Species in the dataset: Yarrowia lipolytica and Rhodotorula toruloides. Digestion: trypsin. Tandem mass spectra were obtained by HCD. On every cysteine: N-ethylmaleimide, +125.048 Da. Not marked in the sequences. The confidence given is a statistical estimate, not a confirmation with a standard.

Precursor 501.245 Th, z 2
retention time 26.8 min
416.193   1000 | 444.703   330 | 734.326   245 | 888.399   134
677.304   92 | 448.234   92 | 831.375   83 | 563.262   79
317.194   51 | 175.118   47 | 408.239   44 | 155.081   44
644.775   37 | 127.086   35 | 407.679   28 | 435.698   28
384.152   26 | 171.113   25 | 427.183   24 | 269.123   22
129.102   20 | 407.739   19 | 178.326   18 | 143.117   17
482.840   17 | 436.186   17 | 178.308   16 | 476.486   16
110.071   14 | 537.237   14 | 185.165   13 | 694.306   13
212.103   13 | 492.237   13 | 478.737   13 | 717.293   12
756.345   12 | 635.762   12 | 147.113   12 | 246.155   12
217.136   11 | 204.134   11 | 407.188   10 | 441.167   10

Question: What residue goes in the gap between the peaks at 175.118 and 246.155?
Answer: The gap comes to 71.037. The residue that fits is alanine (A), residue mass 71.037.

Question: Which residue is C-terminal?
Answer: Arginine, written R.

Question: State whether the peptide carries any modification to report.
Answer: No, nothing to report.

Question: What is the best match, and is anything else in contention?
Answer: LGPGNDMAAR
How sure: firm, 99%
Other possibilities: none

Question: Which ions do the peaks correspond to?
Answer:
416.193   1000 [y8++] | 444.703   330 [y9++] | 734.326   245 [y7] | 888.399   134 [y9]
677.304   92 [y6] | 448.234   92 [y4] | 831.375   83 [y8] | 563.262   79 [y5]
317.194   51 [y3] | 175.118   47 [y1] | 408.239   44 [n/a] | 155.081   44 [int(GP)]
644.775   37 [n/a] | 127.086   35 [int(GP-CO)] | 407.679   28 [y8-NH3++] | 435.698   28 [y9-H2O++]
384.152   26 [int(PGND)] | 171.113   25 [b2] | 427.183   24 [n/a] | 269.123   22 [int(PGN)]
129.102   20 [n/a] | 407.739   19 [n/a] | 178.326   18 [n/a] | 143.117   17 [a2]
482.840   17 [n/a] | 436.186   17 [y9-NH3++] | 178.308   16 [n/a] | 476.486   16 [n/a]
110.071   14 [n/a] | 537.237   14 [b6-NH3] | 185.165   13 [n/a] | 694.306   13 [n/a]
212.103   13 [int(GPG)] | 492.237   13 [p-H2O++] | 478.737   13 [n/a] | 717.293   12 [y7-NH3]
756.345   12 [n/a] | 635.762   12 [n/a] | 147.113   12 [n/a] | 246.155   12 [y2]
217.136   11 [n/a] | 204.134   11 [n/a] | 407.188   10 [y8-H2O++] | 441.167   10 [n/a]

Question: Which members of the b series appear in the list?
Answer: b2.

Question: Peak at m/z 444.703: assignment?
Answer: Peak m/z 444.703 -> y9++: the last 9 residues (GPGNDMAAR), charge 2+.

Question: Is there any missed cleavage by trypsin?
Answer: None.